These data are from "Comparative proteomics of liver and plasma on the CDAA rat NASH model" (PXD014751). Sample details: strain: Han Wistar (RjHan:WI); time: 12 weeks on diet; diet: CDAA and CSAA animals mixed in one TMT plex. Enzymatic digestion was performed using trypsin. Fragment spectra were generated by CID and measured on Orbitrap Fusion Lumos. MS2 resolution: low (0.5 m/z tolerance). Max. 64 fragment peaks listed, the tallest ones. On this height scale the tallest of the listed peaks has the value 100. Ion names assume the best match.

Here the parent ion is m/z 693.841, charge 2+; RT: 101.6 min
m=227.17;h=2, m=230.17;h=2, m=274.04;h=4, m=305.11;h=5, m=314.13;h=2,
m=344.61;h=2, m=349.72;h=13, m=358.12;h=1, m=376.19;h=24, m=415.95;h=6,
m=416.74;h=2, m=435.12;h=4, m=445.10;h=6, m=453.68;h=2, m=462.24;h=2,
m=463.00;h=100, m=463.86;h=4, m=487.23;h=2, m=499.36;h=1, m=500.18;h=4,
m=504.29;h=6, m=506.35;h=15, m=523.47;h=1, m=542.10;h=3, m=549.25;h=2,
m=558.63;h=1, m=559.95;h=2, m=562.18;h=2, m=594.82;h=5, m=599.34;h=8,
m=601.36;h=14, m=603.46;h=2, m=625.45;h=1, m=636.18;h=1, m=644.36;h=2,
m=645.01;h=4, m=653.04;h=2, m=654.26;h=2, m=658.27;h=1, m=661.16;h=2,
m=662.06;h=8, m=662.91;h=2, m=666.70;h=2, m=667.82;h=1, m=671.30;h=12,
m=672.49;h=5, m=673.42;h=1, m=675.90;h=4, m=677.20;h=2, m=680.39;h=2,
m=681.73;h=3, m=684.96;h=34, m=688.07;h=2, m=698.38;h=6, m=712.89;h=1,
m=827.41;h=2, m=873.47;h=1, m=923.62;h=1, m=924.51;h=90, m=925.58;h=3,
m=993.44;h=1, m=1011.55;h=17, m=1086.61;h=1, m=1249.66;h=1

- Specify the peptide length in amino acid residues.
  It contains 10 residues.

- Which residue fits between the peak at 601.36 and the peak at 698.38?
  They sit 97.02 apart, and that matches proline (P) (residue mass 97.05).

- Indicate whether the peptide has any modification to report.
  Yes. Present: acetylation on the N-terminus, oxidation on M1 and a TMT 6/10/11-plex tag on K10.

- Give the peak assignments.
  y2 +QK[+229.1629] = 504.29; y3 +P = 601.36; y4 +P = 698.38; y6 +PE = 924.51; y7 +S = 1011.55; y7^2+ = 506.35; y9^2+ +DA = 599.34; b2 +[+42.0106]-M[+15.9949]D = 305.11; b4-H2O = 445.10; b5-H2O = 542.10; b6-H2O = 671.30; a4 = 435.12; a6 = 661.16; b3 or y1 = 376.19; b4 or y6^2+ = 463.00; parent-H2O^2+ = 684.96; b6-H2O M+1 = 672.49; y6 M+1 = 925.58

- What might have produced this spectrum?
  {"[+42.0106]-M[+15.9949]DASPEPPQK[+229.1629]": "very strong, 99%"}